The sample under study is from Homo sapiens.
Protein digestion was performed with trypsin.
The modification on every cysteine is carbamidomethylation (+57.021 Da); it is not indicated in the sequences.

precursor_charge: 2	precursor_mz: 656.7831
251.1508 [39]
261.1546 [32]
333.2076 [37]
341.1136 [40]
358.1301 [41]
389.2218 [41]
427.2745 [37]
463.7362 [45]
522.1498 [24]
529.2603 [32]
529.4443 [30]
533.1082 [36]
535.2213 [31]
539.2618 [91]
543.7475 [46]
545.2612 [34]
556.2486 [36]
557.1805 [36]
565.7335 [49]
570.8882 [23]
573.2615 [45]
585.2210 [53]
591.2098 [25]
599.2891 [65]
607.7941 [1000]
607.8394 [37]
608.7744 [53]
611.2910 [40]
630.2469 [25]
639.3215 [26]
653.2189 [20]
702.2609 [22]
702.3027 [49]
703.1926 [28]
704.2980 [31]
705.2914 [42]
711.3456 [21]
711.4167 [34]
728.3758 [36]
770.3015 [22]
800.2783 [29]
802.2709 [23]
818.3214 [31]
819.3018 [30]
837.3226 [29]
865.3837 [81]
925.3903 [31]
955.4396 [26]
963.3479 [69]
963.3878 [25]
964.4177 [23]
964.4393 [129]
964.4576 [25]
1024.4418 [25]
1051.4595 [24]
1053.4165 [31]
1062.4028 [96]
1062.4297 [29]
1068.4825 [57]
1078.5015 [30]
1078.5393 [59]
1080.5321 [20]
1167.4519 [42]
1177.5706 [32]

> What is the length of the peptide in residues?
Peptide length = 10 residues.

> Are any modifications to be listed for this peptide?
Yes. To be listed: phosphorylation on S6.

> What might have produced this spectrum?
HLVYES[+79.9663]DQNK [0.99]

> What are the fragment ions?
- 251.15: b2
- 261.15: y2
- 389.22: y3
- 539.26: y9-H3PO4²⁺
- 573.26: y5-H3PO4
- 607.79: p-H3PO4²⁺
- 653.22: y5-H2O
- 702.30: y6-H3PO4
- 711.35: b6-H3PO4
- 800.28: y6
- 865.38: y7-H3PO4
- 963.35: y7
- 964.44: y8-H3PO4
- 1062.40: y8
- 1068.48: b9-H3PO4

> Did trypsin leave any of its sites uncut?
None were missed.

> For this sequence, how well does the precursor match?
From the calculated m/z, 656.7821, an error of +1.5 ppm follows.

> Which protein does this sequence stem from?
Calumenin (CALU, O43852), residues 272 to 281.